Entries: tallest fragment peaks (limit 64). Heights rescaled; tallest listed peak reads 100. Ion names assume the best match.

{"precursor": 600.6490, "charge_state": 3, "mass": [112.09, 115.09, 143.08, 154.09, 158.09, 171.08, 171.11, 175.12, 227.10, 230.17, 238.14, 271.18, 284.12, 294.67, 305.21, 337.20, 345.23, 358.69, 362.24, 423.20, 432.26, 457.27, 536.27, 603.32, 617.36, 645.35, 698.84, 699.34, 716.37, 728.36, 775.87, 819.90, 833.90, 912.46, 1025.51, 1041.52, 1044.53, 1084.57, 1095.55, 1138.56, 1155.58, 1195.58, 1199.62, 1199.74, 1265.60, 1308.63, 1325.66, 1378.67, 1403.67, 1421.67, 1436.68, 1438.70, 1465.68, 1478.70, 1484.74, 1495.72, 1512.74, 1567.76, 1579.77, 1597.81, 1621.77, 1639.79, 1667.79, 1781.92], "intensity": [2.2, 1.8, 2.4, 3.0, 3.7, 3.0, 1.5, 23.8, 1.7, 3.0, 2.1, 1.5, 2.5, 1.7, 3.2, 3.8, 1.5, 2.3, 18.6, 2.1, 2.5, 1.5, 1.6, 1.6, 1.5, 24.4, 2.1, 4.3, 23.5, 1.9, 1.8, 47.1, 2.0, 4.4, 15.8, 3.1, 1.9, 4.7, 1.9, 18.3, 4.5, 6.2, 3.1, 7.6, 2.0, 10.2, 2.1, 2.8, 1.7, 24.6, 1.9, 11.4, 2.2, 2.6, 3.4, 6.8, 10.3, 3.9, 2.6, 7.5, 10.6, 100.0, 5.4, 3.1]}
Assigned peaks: 1421.67 -> y(14)-NH3, 645.35 -> b(4), 175.12 -> y(1), 716.37 -> y(7), 362.24 -> b(1), 1138.56 -> y(11)-NH3, 1025.51 -> y(10)-NH3, 1438.70 -> y(14), 1512.74 -> b(13), 1308.63 -> y(13)-NH3, 1495.72 -> b(13)-NH3, 1195.58 -> y(12)-NH3, 1084.57 -> b(8), 1155.58 -> y(11), 912.46 -> y(9)-NH3, 699.34 -> y(7)-NH3, 158.09 -> y(1)-NH3, 1484.74 -> a(13), 305.21 -> intact tag, 171.08 -> P[Oxidation]G internal, 432.26 -> y(4), 284.12 -> P[Oxidation]P[Oxidation]G internal, 143.08 -> P[Oxidation]G-CO internal, 358.69 -> y(7)^2+, 112.09 -> imm. R-NH3, 1325.66 -> y(13), 728.36 -> b(12)^2+, 227.10 -> P[Oxidation]P[Oxidation] internal, 603.32 -> y(6), 171.11 -> GI internal, 345.23 -> y(3), 617.36 -> a(4), 271.18 -> y(2)-NH3, 457.27 -> b(2)-H2O
First choice: [TMTpro]-GP[Oxidation]P[Oxidation]GP[Oxidation]P[Oxidation]GRP[Oxidation]GNSGIR (prob. 75%)
Neutral mass: 1798.925 Da

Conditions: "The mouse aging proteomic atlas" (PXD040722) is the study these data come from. Sample from Mus musculus. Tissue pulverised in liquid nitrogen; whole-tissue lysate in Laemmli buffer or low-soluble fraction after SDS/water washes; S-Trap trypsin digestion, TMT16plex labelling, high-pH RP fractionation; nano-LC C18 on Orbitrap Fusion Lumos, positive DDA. Sample conditions: strain: C57BL/6J; genotype: wild type; mixed in run: ages 6, 15, 24 and 30 months. Proteins were digested with trypsin. For these measurements the instrument was Orbitrap Fusion Lumos.